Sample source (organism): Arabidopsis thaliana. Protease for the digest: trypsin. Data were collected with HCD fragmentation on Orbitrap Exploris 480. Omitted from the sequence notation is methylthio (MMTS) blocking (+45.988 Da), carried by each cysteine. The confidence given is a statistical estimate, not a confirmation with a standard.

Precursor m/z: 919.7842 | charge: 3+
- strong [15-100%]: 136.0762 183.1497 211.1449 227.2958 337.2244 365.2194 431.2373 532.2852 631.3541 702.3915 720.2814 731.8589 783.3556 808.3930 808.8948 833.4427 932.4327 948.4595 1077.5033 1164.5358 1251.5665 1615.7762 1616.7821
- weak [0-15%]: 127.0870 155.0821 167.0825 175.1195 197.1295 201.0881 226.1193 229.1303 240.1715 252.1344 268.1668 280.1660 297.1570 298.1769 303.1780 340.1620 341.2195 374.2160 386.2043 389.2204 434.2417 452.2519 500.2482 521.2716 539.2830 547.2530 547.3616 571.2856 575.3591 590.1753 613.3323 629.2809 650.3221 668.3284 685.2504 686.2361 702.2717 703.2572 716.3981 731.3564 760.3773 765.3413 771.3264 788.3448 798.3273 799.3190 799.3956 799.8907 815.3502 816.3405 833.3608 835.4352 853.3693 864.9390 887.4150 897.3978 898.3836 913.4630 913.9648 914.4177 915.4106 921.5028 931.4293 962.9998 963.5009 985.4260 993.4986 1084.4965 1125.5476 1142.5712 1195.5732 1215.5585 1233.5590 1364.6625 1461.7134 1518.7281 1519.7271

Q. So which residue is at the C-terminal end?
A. R, that is, arginine.

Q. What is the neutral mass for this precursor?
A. In daltons, 2756.331, from (m/z − 1.00728) × 3.

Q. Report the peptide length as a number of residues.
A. 28 residues in total.

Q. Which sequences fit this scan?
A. CANGTNLLVPLPGPISSEDMAVTGAGAR
P(correct): 99%
Alternatives: none

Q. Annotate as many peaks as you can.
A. 127.0870 internal PG-CO; 155.0821 internal PG; 175.1195 y1; 183.1497 internal PL-CO; 197.1295 internal VP; 211.1449 internal PL; 229.1303 y2-NH3; 252.1344 internal PGP; 268.1668 internal LPG; 280.1660 internal PIS-H2O; 298.1769 internal PIS; 303.1780 y3; 341.2195 internal NLL; 365.2194 internal PLPG; 374.2160 y4; 386.2043 internal GTNL; 431.2373 y5; 452.2519 internal PGPIS; 532.2852 y6; 539.2830 internal PGPISS; 575.3591 internal PLPGPI; 590.1753 b6-NH3; 629.2809 internal PISSED; 631.3541 y7; 702.2717 b7-H2O; 702.3915 y8; 703.2572 b7-NH3; 720.2814 b7; 731.3564 y15^2; 731.8589 y15^2 iso1; 799.3956 y17-H2O^2; 808.3930 y17^2; 808.8948 y17^2 iso1; 815.3502 b8-H2O; 816.3405 b8-NH3; 833.3608 b8; 864.9390 y18^2; 913.4630 y19^2; 913.9648 y19^2 iso1; 914.4177 b9-H2O; 915.4106 b9-NH3; 931.4293 y10-NH3; 932.4327 b9; 948.4595 y10; 962.9998 y20^2; 963.5009 y20^2 iso1; 1077.5033 y11; 1125.5476 b11-NH3; 1142.5712 b11; 1164.5358 y12; 1233.5590 y13-H2O; 1251.5665 y13; 1364.6625 y14; 1461.7134 y15; 1518.7281 y16; 1519.7271 y16 iso1; 1615.7762 y17; 1616.7821 y17 iso1

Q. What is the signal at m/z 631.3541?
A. m/z 631.3541 is due to y7, that is, the last 7 residues (VTGAGAR), charge 1+.